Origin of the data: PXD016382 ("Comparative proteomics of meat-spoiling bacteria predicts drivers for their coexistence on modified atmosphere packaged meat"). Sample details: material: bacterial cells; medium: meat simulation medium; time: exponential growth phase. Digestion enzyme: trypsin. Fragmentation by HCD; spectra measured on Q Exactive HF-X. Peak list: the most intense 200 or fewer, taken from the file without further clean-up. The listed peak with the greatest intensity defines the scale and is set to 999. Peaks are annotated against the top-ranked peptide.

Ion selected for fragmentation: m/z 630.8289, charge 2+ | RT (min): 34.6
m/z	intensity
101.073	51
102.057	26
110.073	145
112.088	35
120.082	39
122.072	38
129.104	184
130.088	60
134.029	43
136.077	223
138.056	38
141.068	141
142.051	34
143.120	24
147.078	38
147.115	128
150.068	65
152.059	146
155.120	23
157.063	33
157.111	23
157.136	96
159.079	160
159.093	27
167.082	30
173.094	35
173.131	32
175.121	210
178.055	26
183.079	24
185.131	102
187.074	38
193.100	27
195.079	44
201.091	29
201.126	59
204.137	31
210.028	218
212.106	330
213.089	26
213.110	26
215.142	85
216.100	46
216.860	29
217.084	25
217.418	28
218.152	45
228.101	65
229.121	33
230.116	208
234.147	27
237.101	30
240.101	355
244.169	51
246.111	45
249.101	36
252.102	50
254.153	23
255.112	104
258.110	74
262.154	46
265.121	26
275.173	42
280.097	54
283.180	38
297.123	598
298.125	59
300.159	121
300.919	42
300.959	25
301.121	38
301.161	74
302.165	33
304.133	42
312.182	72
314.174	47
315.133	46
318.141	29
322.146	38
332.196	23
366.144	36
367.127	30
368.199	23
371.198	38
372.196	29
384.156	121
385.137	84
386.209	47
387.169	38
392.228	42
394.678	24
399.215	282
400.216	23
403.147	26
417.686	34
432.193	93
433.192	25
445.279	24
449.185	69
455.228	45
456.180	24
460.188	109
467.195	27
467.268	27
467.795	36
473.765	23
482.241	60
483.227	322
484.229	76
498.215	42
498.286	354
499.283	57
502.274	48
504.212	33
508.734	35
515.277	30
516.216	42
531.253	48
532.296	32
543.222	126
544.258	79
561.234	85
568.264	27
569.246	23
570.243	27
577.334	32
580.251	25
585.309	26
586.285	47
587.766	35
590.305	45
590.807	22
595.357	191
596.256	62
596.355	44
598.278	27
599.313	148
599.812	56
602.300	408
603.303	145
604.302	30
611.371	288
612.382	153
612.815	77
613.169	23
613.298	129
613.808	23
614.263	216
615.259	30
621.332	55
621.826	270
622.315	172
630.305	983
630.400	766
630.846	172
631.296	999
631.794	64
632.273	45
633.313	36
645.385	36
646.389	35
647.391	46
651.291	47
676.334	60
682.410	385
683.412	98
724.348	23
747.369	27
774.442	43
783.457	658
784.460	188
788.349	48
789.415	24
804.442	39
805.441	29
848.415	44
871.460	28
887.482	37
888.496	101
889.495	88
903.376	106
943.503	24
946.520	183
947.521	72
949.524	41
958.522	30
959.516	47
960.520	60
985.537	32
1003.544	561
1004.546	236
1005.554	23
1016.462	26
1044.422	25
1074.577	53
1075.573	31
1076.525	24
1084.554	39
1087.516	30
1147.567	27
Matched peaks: 175.12 = y1 +R, 312.18 = y2 +H, 399.22 = y3 +S, 498.29 = y4 +V, 611.37 = y5 +I, 682.41 = y6 +A, 783.46 = y7 +T, 392.23 = y7++, 946.52 = y8 +Y, 473.77 = y8++, 1003.54 = y9 +G, 502.27 = y9++, 1074.58 = y10 +A, 187.07 = b1 +[Carbamidomethyl]-E, 258.11 = b2 +A, 315.13 = b3 +G, 157.11 = y1-H2O, 985.54 = y9-H2O, 240.10 = b2-H2O, 297.12 = b3-H2O, 460.19 = b4-H2O, 561.23 = b5-H2O, 159.08 = a1, 230.12 = a2, 621.83 = precursor-H2O++, 622.32 = precursor-NH3++, 157.14 = internal AI-CO, 173.09 = internal TA, 185.13 = internal AI, 265.12 = internal YT, 304.13 = internal GYT-H2O, 322.15 = internal GYT, 102.06 = immonium E, 110.07 = immonium H, 112.09 = immonium R-NH3, 136.08 = immonium Y, 298.13 = b3-H2O isotope, 400.22 = y3 isotope, 683.41 = y6 isotope, 784.46 = y7 isotope, 947.52 = y8 isotope, 1004.55 = y9 isotope, 1005.55 = y9 2nd isotope, 1075.57 = y10 isotope
Rank 1: [Carbamidomethyl]-EAGYTAIVSHR, 0.45; else E[Carbamidomethyl]AGYTAIVSHR, 0.40